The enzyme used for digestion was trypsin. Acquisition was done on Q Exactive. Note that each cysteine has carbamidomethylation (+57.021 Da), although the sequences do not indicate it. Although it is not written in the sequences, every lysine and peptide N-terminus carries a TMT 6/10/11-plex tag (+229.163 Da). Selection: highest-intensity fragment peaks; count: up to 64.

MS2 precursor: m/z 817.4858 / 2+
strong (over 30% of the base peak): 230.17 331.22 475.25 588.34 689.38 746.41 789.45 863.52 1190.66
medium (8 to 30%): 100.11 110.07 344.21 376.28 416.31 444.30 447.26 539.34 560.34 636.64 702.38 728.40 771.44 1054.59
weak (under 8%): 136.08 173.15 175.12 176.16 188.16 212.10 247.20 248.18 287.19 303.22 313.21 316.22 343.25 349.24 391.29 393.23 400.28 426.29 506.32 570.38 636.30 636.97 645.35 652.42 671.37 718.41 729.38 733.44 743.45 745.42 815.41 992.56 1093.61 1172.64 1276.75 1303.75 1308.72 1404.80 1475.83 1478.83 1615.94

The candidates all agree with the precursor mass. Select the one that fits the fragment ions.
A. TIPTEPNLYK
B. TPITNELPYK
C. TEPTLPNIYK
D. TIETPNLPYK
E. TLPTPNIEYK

A, TIPTEPNLYK.

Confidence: 90%
Matched peaks:
y1: 376.28
y2: 539.34
y3: 652.42
y5: 863.52
y6: 992.56
y7: 1093.61
y8: 1190.66
y9: 1303.75
b1: 331.22
b2: 444.30
b5: 771.44
y8-H2O: 1172.64
b2-H2O: 426.29
a1: 303.22
a2: 416.31
a5: 743.45
imm. Y: 136.08
cleaved tag: 230.17